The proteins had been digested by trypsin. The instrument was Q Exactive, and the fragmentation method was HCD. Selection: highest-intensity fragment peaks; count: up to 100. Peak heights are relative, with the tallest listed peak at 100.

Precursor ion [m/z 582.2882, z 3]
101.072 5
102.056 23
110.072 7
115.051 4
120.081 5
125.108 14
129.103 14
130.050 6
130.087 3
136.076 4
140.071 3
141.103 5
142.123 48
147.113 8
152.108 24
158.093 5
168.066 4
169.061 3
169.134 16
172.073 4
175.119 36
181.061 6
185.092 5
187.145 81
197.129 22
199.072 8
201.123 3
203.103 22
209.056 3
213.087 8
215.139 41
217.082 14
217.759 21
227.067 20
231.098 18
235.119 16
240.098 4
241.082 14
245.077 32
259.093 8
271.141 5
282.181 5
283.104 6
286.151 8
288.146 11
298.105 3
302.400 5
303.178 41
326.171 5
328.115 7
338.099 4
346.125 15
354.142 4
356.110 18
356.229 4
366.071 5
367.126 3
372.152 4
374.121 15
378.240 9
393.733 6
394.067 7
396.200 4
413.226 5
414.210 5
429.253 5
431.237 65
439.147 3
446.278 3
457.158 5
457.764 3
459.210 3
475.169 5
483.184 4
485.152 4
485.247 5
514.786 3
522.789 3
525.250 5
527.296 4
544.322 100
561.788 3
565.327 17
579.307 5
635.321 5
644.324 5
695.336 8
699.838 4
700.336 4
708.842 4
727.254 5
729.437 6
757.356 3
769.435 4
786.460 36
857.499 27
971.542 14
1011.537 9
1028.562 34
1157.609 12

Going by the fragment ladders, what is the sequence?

At charge 3+, a precursor m/z of 582.2882 gives a neutral mass of 1743.843 Da.

y ladder, read from the C-terminal end, beginning with water plus a proton (19.018):
y1 175.119: +156.101 = R
y2 303.178: +128.059 = Q
y3 431.237: +128.059 = Q
y4 544.322: +113.085 = L/I
y? 786.460: +242.138 = a gap that fits E + L/I, or K + N (order open)
y? 857.499: +71.039 = A
y? 971.542: +114.043 = N
y? 1028.562: +57.020 = G
y? 1157.609: +129.047 = E
Going from the last y ion to the whole peptide (MH+): 587.24 = residues left unassigned

Reading from the N-terminal end, the b series starts at a proton (1.007):
b2 215.139: +214.132 = a gap that fits L/I + T (order open)
b4 459.210: +244.071 = a gap that fits D + E, or M(+15.99) + P (order open)

Across the two ladders, b 459.210 to the complement of y 1157.609: 129.04 = E

Combined: [gap 214.132][gap 244.071]EEGNA[gap 242.138]LQQR. These steps give only the mass of each gap. L stands for leucine or isoleucine, which have the same mass.

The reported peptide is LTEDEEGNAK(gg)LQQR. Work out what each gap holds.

The gap of 214.132 is LT, calculated 214.132.
The gap of 244.071 is ED, calculated 244.070.
The gap of 242.138 is K(gg), calculated 242.138.
The peptide's calculated mass is 1743.839 Da.

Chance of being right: 99%
What each peak is: 175.119 = y_1; 303.178 = y_2; 431.237 = y_3; 544.322 = y_4; 786.460 = y_5; 393.733 = y_5(2+); 857.499 = y_6; 429.253 = y_6(2+); 971.542 = y_7; 1028.562 = y_8; 514.786 = y_8(2+); 1157.609 = y_9; 579.307 = y_9(2+); 215.139 = b_2; 459.210 = b_4; 158.093 = y_1-NH3; 286.151 = y_2-NH3; 413.226 = y_3-H2O; 414.210 = y_3-NH3; 527.296 = y_4-NH3; 769.435 = y_5-NH3; 1011.537 = y_8-NH3; 635.321 = y_10-NH3(2+); 757.356 = y_12-NH3(2+); 197.129 = b_2-H2O; 326.171 = b_3-H2O; 187.145 = a_2; 172.073 = internal GN; 203.103 = internal TE-CO; 213.087 = internal TE-H2O; 217.082 = internal ED-CO; 227.067 = internal ED-H2O; 231.098 = internal TE; 241.082 = internal EE-H2O; 245.077 = internal ED; 259.093 = internal EE; 328.115 = internal TED-H2O; 346.125 = internal TED; 356.110 = internal EDE-H2O; 356.229 = internal K(gg)L; 372.152 = internal EGNA; 374.121 = internal EDE; 475.169 = internal TEDE; 485.247 = internal GNAK(gg); 101.072 = immonium Q; 102.056 = immonium E